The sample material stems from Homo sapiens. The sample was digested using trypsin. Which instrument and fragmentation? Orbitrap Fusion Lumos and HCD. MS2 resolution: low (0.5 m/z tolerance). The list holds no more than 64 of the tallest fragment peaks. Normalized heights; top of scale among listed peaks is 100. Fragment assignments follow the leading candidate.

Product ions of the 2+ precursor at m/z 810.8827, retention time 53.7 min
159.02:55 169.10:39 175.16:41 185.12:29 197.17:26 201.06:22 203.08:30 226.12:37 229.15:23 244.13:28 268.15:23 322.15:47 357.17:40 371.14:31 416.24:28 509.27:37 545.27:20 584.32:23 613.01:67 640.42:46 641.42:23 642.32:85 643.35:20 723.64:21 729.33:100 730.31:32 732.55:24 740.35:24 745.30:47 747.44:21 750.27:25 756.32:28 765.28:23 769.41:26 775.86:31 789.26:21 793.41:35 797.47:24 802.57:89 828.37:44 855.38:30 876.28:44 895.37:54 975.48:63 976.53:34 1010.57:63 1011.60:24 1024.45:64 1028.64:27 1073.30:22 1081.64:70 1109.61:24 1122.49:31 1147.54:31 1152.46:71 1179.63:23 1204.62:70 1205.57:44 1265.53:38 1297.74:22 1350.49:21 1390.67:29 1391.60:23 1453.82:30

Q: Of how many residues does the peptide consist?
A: Number of residues: 15.

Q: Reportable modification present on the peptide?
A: No, nothing to report.

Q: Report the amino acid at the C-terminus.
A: Arginine, i.e. R.

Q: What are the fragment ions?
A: 175.16 -> y1 +R, 545.27 -> y5, 642.32 -> y6 +P, 729.33 -> y7 +S, 828.37 -> y8 +V, 975.48 -> y9 +F, 1147.54 -> y11 +GD, 1204.62 -> y12 +G, 1390.67 -> y13 +W, 745.30 -> y14(2+) +V, 793.41 -> b7, 203.08 -> a2, 159.02 -> imm(W), 643.35 -> y6 13C, 730.31 -> y7 13C, 976.53 -> y9 13C, 1205.57 -> y12 13C, 1391.60 -> y13 13C

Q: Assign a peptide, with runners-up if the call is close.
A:
1. MVWGGDFVSPGQQGR (0.99)

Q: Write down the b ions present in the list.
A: b7.

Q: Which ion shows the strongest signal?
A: m/z 729.33 corresponds to y7, i.e. the last 7 residues (SPGQQGR), charge 1+.